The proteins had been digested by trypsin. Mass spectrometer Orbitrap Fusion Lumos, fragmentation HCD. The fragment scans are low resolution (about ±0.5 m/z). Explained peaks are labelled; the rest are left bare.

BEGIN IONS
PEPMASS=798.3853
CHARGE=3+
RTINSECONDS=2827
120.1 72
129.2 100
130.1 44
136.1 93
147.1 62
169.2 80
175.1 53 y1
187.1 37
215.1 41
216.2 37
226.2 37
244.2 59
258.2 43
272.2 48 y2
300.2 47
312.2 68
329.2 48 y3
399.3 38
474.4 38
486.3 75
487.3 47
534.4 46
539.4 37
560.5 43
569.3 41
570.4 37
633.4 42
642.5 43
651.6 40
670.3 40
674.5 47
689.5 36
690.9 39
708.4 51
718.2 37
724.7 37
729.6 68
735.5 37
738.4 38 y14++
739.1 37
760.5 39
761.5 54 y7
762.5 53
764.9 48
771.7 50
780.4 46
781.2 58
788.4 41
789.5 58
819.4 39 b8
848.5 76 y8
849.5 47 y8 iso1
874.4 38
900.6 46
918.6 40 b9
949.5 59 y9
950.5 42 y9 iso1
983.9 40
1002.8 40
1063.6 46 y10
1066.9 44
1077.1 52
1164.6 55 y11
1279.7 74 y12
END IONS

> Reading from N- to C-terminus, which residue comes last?
That is arginine (R).

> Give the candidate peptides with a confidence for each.
QC[Carbamidomethyl]LTTSAGVPVDTNTSTMTVGPR (prob. 99%)

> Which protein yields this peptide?
Catalase (A0A913WTG8), residues 23 to 45 (other genes whose proteins hold it: 1).

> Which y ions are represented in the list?
y1, y2, y3, y7, y8, y9, y10, y11, y12 and y14.

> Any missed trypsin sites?
No.

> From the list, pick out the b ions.
b8 and b9.